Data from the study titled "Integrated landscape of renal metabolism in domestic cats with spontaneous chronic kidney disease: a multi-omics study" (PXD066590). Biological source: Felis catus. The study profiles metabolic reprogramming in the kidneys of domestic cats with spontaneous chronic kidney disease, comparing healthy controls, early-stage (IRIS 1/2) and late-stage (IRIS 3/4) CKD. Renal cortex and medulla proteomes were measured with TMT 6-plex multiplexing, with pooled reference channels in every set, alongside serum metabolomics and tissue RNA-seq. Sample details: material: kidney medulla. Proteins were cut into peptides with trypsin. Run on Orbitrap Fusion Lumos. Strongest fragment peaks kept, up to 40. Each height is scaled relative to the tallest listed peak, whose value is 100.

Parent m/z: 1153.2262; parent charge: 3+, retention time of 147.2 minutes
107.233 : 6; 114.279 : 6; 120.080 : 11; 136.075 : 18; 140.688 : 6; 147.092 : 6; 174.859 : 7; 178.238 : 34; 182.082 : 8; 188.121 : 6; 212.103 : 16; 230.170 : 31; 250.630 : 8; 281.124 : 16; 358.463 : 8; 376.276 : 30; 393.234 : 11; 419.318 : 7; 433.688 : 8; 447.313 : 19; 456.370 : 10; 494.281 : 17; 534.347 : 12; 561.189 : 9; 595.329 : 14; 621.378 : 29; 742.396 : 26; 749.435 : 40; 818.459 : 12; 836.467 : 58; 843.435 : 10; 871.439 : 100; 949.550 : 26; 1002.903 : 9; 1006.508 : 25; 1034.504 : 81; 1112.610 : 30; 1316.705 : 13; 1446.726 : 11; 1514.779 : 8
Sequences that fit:
1) (tmt)-YTTFEYPNSISFSC(cam)NTGFYLSGASSAK(tmt)	99%
PTMs: a TMT 6/10/11-plex tag on the N-terminus, carbamidomethylation on C14 and a TMT 6/10/11-plex tag on K27 | Error: -0.6 ppm | Bonds covered: 15 of 26 | From protein: Beta-2-glycoprotein 1 (APOH, A0ABI7X0V5) | Residues: 97-123 | Protein's organism: Felis catus | Precursor neutral mass: 3456.657 Da
Annotated peaks:
107.233 : 6 ?; 114.279 : 6 ?; 120.080 : 11 imm. F; 136.075 : 18 imm. Y; 140.688 : 6 ?; 147.092 : 6 ?; 174.859 : 7 ?; 178.238 : 34 ?; 182.082 : 8 ?; 188.121 : 6 ?; 212.103 : 16 internal PN; 230.170 : 31 tag ion; 250.630 : 8 ?; 281.124 : 16 ?; 358.463 : 8 ?; 376.276 : 30 y1; 393.234 : 11 b1; 419.318 : 7 ?; 433.688 : 8 ?; 447.313 : 19 y2; 456.370 : 10 ?; 494.281 : 17 b2; 534.347 : 12 y3; 561.189 : 9 ?; 595.329 : 14 b3; 621.378 : 29 y4; 742.396 : 26 b4; 749.435 : 40 y6; 818.459 : 12 y7-H2O; 836.467 : 58 y7; 843.435 : 10 ?; 871.439 : 100 b5; 949.550 : 26 y8; 1002.903 : 9 ?; 1006.508 : 25 a6; 1034.504 : 81 b6; 1112.610 : 30 y9; 1316.705 : 13 y11; 1446.726 : 11 ?; 1514.779 : 8 y13-NH3